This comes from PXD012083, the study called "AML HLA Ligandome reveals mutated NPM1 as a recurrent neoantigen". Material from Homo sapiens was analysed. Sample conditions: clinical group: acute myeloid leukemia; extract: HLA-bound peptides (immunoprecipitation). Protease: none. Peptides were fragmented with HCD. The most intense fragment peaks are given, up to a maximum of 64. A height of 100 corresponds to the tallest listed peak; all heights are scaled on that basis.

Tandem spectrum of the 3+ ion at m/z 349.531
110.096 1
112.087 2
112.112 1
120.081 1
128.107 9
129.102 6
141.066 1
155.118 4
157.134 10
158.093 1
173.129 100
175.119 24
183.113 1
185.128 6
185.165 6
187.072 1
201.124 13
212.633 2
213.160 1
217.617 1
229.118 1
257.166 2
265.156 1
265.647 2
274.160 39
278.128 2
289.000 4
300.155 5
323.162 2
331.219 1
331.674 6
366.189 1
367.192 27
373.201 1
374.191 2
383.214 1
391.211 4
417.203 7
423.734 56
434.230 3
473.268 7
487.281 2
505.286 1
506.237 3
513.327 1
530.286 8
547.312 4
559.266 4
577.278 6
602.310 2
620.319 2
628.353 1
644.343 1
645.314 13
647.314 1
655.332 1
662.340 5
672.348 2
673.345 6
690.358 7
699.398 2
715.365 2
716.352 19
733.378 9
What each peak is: 175.119 y1, 331.219 y2, 434.230 y3, 217.617 y3++, 547.312 y4, 274.160 y4++, 662.340 y5, 331.674 y5++, 733.378 y6, 367.192 y6++, 423.734 y7++, 473.268 y8++, 201.124 b2, 158.093 y1-NH3, 417.203 y3-NH3, 530.286 y4-NH3, 265.647 y4-NH3++, 645.314 y5-NH3, 323.162 y5-NH3++, 715.365 y6-H2O, 183.113 b2-H2O, 173.129 a2, 157.134 internal IA-CO, 185.128 internal IA, 185.165 internal VI-CO, 187.072 internal AD, 213.160 internal VI, 229.118 internal DI, 300.155 internal IAD, 373.201 internal ICR, 112.087 imm(R-NH3)
Candidate sequences:
- TVIADICRR - 99%
Molecular formula: C43H79N15O13S; Calculated mass: 1045.5702 Da; Explained intensity: 78%; Protein: Squalene synthase (FDFT1, P37268); Location: 141-149; Organism: Homo sapiens; Observed mass: 1045.571 Da; Residues the ladder does not order: none